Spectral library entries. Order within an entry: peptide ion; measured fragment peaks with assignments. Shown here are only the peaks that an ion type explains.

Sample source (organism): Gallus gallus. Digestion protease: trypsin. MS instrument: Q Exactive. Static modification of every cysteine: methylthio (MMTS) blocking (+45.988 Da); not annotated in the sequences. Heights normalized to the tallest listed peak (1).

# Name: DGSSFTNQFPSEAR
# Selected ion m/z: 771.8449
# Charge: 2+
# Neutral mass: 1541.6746
mass	relative abundance	label
559.286	1.00	y5
706.348	0.84	y6
120.081	0.75	F immonium
1049.503	0.64	y9
175.119	0.62	y1
948.442	0.55	y8
1283.602	0.35	y11
1196.571	0.29	y10
834.416	0.28	y7
ID confidence: 99%

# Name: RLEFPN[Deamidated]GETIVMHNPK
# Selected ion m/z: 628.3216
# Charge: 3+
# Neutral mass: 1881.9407
mass	relative abundance	label
546.304	1.00	b4
110.072	0.89	H immonium
725.377	0.81	y6
147.110	0.73	y1
944.447	0.61	b8
815.408	0.58	b7
758.382	0.53	b6
120.081	0.46	F immonium
1045.494	0.44	b9
1027.485	0.38	b9-H2O
102.054	0.37	E immonium
495.268	0.33	y4
358.212	0.31	y3
482.219	0.31	internal VMHN
1158.579	0.20	b10
368.174	0.18	internal VMH
ID confidence: 95%

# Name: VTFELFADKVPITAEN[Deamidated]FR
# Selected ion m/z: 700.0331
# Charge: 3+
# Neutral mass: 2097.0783
mass	relative abundance	label
948.479	1.00	y8
120.081	0.44	F immonium
322.187	0.41	y2
738.341	0.34	y6
277.119	0.20	internal FE
201.123	0.17	b2
1047.546	0.14	y9
851.426	0.12	y7
175.120	0.12	y1
637.296	0.10	y5
244.129	0.10	internal DK
390.203	0.10	internal FEL
1150.612	0.09	b10
330.181	0.09	b3-H2O
474.745	0.08	y8²⁺
462.236	0.07	internal FADK
378.166	0.07	internal TFE
477.234	0.07	b4
1361.699	0.06	y12
414.236	0.06	internal ADKV
1290.659	0.05	y11
566.254	0.05	y4
754.882	0.05	y13²⁺
437.214	0.04	y3
1051.537	0.04	b9
1175.623	0.04	y10
491.250	0.04	internal TFEL
334.139	0.04	internal FAD
102.055	0.04	E immonium
1033.523	0.04	b9-H2O
ID confidence: 99%

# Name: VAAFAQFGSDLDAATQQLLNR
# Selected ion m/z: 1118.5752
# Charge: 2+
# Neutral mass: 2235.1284
mass	relative abundance	label
1501.762	1.00	y14
1648.828	0.80	y15
242.150	0.50	b3
1014.566	0.44	y9
1129.592	0.37	y10
943.535	0.33	y8
872.497	0.32	y7
120.081	0.32	F immonium
1242.670	0.30	y11
1776.863	0.28	y16
1444.717	0.24	y13
1357.694	0.23	y12
290.150	0.23	internal AAF
101.071	0.22	Q immonium
175.119	0.20	y1
171.113	0.19	b2
219.113	0.19	internal AF
402.247	0.17	y3
347.172	0.15	internal FAQ
460.254	0.14	b5
588.312	0.14	b6
643.385	0.13	y5
771.443	0.13	y6
389.219	0.12	b4
191.117	0.11	internal AF-CO
515.328	0.10	y4
228.134	0.07	internal LN
143.118	0.06	a2
735.378	0.05	b7
ID confidence: 99%

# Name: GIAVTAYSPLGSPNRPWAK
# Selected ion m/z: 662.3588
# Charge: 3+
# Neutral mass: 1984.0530
mass	relative abundance	label
143.118	1.00	a2
171.112	0.85	b2
611.839	0.76	y11²⁺
242.153	0.75	b3
1222.669	0.60	y11
136.076	0.43	Y immonium
655.354	0.42	y12²⁺
822.931	0.39	y15²⁺
129.101	0.38	y1-H2O
1012.532	0.38	y9
868.478	0.32	y7
736.885	0.26	y13²⁺
1309.703	0.21	y12
772.405	0.19	y14²⁺
147.112	0.19	y1
272.160	0.14	internal AVT
955.509	0.13	y8
1125.616	0.12	y10
254.150	0.12	internal AVT-H2O
251.105	0.11	internal YS
872.458	0.09	y16²⁺
343.197	0.09	internal AVTA
907.981	0.09	y17²⁺
336.157	0.08	internal TAY
646.349	0.07	y12-H2O²⁺
159.091	0.07	W immonium
602.830	0.07	y11-H2O²⁺
501.282	0.07	y4
ID confidence: 99%

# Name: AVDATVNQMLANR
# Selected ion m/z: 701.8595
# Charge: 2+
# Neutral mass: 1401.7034
mass	relative abundance	label
846.424	1.00	y7
143.118	0.76	a2
945.486	0.56	y8
286.139	0.53	b3
1232.605	0.51	y11
1046.541	0.47	y9
171.115	0.42	b2
360.201	0.27	y3
175.119	0.27	y1
604.324	0.24	y5
1117.581	0.22	y10
732.378	0.21	y6
473.283	0.17	y4
829.395	0.12	y7-NH3
357.177	0.10	b4
458.222	0.10	b5
1214.583	0.09	y11-H2O
ID confidence: 99%